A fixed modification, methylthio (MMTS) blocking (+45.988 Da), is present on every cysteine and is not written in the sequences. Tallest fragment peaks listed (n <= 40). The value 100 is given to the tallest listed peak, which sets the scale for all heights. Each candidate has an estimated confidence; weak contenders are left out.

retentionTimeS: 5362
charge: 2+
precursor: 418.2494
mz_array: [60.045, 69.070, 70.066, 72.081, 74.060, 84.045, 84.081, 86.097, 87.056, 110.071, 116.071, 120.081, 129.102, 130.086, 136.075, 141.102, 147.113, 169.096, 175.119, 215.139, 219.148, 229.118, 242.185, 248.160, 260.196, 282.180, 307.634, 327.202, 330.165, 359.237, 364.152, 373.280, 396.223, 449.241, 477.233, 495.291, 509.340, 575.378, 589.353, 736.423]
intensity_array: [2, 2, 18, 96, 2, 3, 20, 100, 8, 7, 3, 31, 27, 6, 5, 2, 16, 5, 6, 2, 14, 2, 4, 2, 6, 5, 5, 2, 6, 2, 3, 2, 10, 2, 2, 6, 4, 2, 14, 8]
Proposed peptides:
1) VFTDIIK - confident
Modifications: none; Monoisotopic mass: 834.4851 Da; Error: -1.0 ppm; Explained intensity: 78%; Protein match: Protein MON2 (MON2, P48563); Species: Saccharomyces cerevisiae
Interpreted peaks:
- 147.113: y1
- 260.196: y2
- 373.280: y3
- 589.353: y5
- 736.423: y6
- 129.102: y1-18
- 130.086: y1-17
- 242.185: y2-18
- 219.148: a2
- 229.118: int(DI)
- 330.165: int(TDI)
- 364.152: int(FTD)
- 477.233: int(FTDI)
- 72.081: Imm-V
- 74.060: Imm-T
- 84.081: Imm-K-17
- 86.097: Imm-L/I
- 120.081: Imm-F

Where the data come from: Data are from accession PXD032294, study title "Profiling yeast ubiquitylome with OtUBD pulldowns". Sampled organism(s): Saccharomyces cerevisiae. Protease for the digest: trypsin. Measurements were performed with Q Exactive as the instrument.